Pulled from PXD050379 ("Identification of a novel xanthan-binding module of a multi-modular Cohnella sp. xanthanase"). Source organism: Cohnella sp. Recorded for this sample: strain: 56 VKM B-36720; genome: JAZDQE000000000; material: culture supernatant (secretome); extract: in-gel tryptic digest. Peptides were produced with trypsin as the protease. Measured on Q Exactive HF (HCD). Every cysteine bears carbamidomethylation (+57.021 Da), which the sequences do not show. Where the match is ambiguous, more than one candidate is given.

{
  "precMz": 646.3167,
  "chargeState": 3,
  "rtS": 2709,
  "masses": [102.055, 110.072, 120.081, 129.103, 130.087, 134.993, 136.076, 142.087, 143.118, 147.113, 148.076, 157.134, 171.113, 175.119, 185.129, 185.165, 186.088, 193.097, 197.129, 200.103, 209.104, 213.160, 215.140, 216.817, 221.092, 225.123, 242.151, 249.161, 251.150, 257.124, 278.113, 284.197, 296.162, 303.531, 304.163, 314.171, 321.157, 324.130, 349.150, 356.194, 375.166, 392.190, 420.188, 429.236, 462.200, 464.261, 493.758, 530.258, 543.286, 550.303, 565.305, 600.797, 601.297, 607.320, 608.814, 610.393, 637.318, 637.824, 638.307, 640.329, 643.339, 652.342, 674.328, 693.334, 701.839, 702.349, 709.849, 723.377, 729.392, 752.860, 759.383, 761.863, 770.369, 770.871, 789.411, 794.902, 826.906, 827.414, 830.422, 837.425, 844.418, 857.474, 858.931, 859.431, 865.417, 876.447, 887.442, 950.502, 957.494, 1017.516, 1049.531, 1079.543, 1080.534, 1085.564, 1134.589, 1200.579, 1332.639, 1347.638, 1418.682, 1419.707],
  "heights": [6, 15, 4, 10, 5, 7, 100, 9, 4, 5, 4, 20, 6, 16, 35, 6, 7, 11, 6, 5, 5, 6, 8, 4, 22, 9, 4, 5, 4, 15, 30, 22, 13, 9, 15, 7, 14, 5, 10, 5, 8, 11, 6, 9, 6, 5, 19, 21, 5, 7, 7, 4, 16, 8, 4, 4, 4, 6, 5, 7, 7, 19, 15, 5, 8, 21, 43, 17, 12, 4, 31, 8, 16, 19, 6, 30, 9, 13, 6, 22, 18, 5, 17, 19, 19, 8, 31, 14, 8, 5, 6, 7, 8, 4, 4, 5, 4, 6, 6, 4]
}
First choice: YGGAAVAFDQIDKAPEER
Reliability: almost certain, 99%
Alternative assignments: none
Formula: C85H129N23O29 | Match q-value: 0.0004 | Source protein: Elongation factor Tu (tuf, A0ABT6T976) | Position in protein: 40-57 | Precursor neutral mass: 1935.928 Da | Residues whose order the peaks leave open: P15-E16
Assigned peaks:
mz,ion
136.076,imm. Y
709.849,y12²⁺
759.383,y13²⁺
887.442,y17²⁺
278.113,b3
794.902,y14²⁺
221.092,b2
530.258,y4
859.431,y16²⁺+i
844.418,y7
858.931,y16²⁺
601.297,y5
175.119,y1
674.328,y11²⁺
257.124,internal GGAA
304.163,y2
321.157,a4
729.392,y6
193.097,a2
392.190,a5
349.150,b4
957.494,y8
186.088,internal GGA
102.055,imm. E
171.113,internal AV
420.188,b5
1347.638,y11
462.200,internal AFDQ
830.422,y15²⁺
1418.682,y12
356.194,y6-H2O²⁺
543.286,y9²⁺
1200.579,y10
200.103,internal GAA
242.151,internal QI
1085.564,y9
600.797,y10²⁺
143.118,internal AV-CO
120.081,imm. F
Probable second peptide in the scan: ALVLHADHELNASTFAAR/3 at m/z 646.01, with b2 185.129, b3 284.197, y4 464.261, y5 565.305, y6 652.342, y7 723.377, y8 837.425, y9 950.502, y10 1079.543